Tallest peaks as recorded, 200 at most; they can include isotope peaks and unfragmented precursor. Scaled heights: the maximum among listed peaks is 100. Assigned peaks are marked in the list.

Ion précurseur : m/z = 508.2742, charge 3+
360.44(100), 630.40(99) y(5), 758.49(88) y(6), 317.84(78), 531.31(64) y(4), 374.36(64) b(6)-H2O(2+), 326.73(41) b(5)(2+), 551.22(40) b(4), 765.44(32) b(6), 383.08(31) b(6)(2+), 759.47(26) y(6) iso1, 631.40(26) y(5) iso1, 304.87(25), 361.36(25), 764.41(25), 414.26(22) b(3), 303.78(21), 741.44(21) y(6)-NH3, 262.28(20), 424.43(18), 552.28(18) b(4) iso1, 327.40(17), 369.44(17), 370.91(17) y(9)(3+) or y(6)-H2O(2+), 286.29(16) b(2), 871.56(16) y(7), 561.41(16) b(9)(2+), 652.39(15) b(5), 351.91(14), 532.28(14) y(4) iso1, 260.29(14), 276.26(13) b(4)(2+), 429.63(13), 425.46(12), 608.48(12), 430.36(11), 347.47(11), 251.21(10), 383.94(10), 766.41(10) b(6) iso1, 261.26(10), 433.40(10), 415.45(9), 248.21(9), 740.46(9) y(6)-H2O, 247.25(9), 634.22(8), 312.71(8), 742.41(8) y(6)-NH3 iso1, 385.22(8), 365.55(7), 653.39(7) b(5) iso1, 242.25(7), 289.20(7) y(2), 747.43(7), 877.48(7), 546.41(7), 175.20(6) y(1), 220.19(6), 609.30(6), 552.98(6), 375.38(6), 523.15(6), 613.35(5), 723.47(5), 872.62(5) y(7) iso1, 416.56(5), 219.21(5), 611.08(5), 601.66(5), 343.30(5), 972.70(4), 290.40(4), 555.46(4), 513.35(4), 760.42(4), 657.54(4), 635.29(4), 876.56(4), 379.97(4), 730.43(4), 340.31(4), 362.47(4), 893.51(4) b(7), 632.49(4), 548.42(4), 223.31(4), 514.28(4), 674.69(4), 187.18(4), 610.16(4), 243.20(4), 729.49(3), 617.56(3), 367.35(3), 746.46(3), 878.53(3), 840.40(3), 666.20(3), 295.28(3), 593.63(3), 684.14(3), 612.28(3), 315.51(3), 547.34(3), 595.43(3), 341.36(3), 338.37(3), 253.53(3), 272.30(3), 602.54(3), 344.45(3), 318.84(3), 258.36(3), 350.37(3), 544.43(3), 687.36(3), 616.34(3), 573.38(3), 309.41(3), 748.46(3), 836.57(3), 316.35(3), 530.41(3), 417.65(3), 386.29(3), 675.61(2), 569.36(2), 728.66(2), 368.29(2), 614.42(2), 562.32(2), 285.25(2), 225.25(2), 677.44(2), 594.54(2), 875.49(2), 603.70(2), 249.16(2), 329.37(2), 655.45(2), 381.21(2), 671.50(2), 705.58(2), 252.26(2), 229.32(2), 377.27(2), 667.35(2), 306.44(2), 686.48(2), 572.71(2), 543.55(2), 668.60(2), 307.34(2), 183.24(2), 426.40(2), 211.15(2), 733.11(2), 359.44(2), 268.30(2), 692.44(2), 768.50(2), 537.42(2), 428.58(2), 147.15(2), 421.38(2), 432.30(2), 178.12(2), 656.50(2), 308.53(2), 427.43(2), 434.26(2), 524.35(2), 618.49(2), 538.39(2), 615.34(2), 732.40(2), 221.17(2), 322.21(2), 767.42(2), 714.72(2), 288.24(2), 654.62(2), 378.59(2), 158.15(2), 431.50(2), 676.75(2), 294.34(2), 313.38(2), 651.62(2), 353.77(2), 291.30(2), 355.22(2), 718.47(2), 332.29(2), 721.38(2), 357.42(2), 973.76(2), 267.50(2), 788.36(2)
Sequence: REQHTLQVELNR, almost certain
Modified residues: none
Theoretical neutral mass: 1521.8012 Da
Error: -0.3 ppm
From protein: Formiminoglutamase (B9G79_10855, A0A1Z3N989)
Residues: 236-247
Taxon: Bdellovibrio bacteriovorus
Residues whose order the peaks leave open: R1-E2

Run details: Recorded for this sample: organism: Bdellovibrio bacteriovorus; material: cells; extract: sucrose gradient top fraction (soluble cytosolic proteins); method: LTQ Orbitrap Velos, CID, 120 min stepped gradient. Enzyme used for proteolysis: trypsin. Fragmentation technique: CID. The fragment scans are low resolution (about ±0.5 m/z).